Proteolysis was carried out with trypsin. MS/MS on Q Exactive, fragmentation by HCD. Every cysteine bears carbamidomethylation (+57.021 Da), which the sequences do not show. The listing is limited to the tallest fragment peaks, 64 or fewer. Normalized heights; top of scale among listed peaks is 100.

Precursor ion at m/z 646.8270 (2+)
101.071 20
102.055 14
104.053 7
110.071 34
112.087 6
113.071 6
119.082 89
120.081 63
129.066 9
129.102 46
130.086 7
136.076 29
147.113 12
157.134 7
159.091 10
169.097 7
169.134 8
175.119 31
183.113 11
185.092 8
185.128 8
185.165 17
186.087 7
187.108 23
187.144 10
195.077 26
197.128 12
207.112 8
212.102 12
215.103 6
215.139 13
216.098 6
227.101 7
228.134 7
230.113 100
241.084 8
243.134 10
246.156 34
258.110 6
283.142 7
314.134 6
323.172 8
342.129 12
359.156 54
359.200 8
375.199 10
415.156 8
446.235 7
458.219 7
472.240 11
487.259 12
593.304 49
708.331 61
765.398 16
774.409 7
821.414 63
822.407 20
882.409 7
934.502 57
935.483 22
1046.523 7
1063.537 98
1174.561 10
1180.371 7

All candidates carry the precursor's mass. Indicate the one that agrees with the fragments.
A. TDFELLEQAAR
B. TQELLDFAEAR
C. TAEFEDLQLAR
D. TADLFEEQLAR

TQELLDFAEAR, choice B.

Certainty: 99%
Peak identities:
175.119	y1
246.156	y2
375.199	y3
446.235	y4
593.304	y5
708.331	y6
821.414	y7
934.502	y8
1063.537	y9
230.113	b2
359.156	b3
472.240	b4
1046.523	y9-NH3
212.102	b2-H2O
342.129	b3-NH3
215.139	int(EL-CO)
243.134	int(EL)
258.110	int(QE)
101.071	immonium Q
102.055	immonium E
112.087	immonium R-NH3
120.081	immonium F